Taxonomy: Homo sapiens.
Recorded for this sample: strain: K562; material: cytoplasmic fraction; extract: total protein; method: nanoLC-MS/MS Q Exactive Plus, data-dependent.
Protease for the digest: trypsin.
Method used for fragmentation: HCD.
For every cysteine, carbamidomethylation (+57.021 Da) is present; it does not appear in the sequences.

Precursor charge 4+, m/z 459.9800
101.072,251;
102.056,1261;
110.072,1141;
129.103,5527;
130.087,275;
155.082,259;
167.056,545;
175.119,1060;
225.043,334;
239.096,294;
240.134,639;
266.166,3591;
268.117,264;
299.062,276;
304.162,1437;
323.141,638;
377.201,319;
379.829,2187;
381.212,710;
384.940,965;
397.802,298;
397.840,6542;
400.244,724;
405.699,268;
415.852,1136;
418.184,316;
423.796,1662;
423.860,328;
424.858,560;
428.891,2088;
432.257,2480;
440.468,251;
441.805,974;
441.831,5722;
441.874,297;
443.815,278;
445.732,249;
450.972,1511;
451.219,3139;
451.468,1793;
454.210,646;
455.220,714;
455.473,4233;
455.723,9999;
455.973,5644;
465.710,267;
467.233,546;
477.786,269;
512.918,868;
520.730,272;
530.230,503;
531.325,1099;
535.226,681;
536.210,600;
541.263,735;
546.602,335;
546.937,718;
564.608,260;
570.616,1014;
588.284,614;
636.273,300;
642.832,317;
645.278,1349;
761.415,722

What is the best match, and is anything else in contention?
QATHDHEKETEVKER
Chance of being right: 90%

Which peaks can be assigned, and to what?
y1 175.119
y2 304.162
y3 432.257
y4 531.325
y4²⁺ 266.166
y6 761.415
y6²⁺ 381.212
y7²⁺ 445.732
y10²⁺ 642.832
y10³⁺ 428.891
y11³⁺ 467.233
y12³⁺ 512.918
y12⁴⁺ 384.940
y13³⁺ 546.602
b5-H2O 535.226
b5-NH3 536.210
b5-H2O²⁺ 268.117
b8-NH3²⁺ 465.710
b9-NH3²⁺ 530.230
b11-NH3²⁺ 645.278
a1 101.072
precursor-H2O⁴⁺ 455.473
precursor-NH3⁴⁺ 455.723
imm. E 102.056
imm. H 110.072
precursor-NH3⁴⁺ M+1 455.973